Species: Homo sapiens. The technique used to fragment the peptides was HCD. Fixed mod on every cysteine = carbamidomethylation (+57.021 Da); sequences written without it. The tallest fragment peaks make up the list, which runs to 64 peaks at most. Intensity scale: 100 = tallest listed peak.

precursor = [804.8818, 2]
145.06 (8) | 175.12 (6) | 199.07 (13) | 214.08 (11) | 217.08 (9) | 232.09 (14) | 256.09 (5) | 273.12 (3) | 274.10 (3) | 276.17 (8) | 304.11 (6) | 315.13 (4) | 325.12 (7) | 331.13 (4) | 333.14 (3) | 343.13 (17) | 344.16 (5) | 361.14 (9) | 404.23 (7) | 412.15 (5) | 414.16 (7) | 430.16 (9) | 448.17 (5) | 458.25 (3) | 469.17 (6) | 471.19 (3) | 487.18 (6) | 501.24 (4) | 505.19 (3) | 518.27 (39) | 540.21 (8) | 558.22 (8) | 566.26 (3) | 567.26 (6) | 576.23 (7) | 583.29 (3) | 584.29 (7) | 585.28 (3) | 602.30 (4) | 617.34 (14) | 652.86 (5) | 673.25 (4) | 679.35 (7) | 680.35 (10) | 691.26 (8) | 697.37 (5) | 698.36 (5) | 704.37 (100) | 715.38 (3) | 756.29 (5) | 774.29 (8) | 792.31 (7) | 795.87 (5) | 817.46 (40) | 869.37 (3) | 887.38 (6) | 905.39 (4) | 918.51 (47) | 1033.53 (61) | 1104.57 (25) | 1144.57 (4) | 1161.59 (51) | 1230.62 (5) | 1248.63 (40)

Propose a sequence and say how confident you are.
* SGSESGADTISVNQTR, firm, 99%

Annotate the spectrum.
y1+	175.12
y2+	276.17
y3+	404.23
y4+	518.27
y5+	617.34
y6+	704.37
y7+	817.46
y8+	918.51
y9+	1033.53
y10+	1104.57
y11+	1161.59
y12+	1248.63
b2+	145.06
b3+	232.09
b4+	361.14
b5+	448.17
b6+	505.19
b7+	576.23
b8+	691.26
b9+	792.31
b10+	905.39
y4-NH3+	501.24
y11-NH3+	1144.57
y12-H2O+	1230.62
b3-H2O+	214.08
b4-H2O+	343.13
b5-H2O+	430.16
b6-H2O+	487.18
b7-H2O+	558.22
b8-H2O+	673.25
b9-H2O+	774.29
b10-H2O+	887.38
a4+	333.14
precursor-H2O++	795.87
int. SE-H2O	199.07
int. SE	217.08
int. GSE-H2O	256.09
int. GSE	274.10
int. SES	304.11
int. SGAD	331.13
int. NQT	344.16